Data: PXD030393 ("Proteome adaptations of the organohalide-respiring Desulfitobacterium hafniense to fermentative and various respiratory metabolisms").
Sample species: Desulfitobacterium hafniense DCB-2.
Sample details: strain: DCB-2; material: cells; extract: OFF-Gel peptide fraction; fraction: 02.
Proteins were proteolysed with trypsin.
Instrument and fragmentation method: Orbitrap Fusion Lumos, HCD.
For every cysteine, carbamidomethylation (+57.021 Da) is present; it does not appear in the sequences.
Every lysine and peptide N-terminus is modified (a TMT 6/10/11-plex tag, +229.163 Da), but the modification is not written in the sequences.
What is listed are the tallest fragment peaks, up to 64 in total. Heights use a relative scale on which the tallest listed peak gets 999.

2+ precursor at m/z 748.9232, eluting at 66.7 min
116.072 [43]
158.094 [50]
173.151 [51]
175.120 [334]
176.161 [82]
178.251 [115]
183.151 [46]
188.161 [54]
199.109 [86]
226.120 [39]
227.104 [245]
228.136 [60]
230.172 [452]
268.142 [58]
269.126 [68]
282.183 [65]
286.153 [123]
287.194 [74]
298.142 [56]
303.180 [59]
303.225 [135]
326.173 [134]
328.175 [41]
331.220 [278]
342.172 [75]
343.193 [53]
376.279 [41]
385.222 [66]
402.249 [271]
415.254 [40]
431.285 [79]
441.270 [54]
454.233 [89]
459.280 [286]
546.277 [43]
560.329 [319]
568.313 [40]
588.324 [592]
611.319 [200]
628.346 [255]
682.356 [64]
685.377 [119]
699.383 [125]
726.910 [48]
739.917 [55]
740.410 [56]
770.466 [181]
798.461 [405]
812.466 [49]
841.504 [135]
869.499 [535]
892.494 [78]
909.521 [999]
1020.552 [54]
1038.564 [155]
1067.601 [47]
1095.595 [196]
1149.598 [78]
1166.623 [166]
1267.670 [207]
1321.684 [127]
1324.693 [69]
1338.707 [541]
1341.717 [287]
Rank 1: TQEPLAPEVQR - 99%
Mods: only the fixed ones | Molecular formula: C62[13C]4H110N17[15N]O21 | Precursor error: +8.1 ppm | Intensity explained: 78% | Backbone bonds with an ion: 9 of 10 | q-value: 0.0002 | Protein: FAD-dependent pyridine nucleotide-disulphide oxidoreductase (Dhaf_0883, B8FX60) | Protein positions: 399-409 | Organism: Desulfitobacterium hafniense
Fragment annotation: {"158.094": "y1-NH3", "175.120": "y1", "199.109": "internal-EP-CO", "227.104": "internal-EP", "228.136": "internal-VQ", "230.172": "whole tag", "282.183": "internal-PLA", "286.153": "y2-NH3", "298.142": "internal-APE", "303.180": "y2", "303.225": "a1", "326.173": "internal-PEV", "331.220": "b1", "385.222": "y3-NH3", "402.249": "y3", "431.285": "a2", "441.270": "b2-H2O", "454.233": "internal-PEVQ", "459.280": "b2", "560.329": "a3", "588.324": "b3", "611.319": "y5-NH3", "628.346": "y5", "682.356": "y6-NH3", "685.377": "b4", "699.383": "y6", "739.917": "precursor-H2O(2+)", "740.410": "precursor-NH3(2+)", "770.466": "a5", "798.461": "b5", "812.466": "y7", "841.504": "a6", "869.499": "b6", "892.494": "y8-NH3", "909.521": "y8", "1020.552": "y9-H2O", "1038.564": "y9", "1067.601": "a8", "1095.595": "b8", "1149.598": "y10-NH3", "1166.623": "y10"}